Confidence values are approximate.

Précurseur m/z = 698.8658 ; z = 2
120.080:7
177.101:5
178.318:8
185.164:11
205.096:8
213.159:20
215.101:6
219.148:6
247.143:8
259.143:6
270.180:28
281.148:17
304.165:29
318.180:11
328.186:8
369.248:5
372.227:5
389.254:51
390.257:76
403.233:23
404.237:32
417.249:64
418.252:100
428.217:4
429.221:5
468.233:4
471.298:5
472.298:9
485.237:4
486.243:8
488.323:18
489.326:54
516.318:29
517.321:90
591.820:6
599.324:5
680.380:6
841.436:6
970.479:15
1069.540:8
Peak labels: y7 841.44; y8 970.48; y9 1069.54; y10++ 591.82; b2 215.10; b3 328.19
Peptide call: DVLVEMEGLVHR
Conf.: strong
Molecular formula: C60H101N17O19S
Matched intensity: 6%
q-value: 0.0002

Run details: The study's record names Yarrowia lipolytica and Rhodotorula toruloides. Sample details: strain: IFO0880; material: cells; method: label-free data-dependent acquisition, Orbitrap Fusion Lumos. The digestion used trypsin. Fragmented by HCD.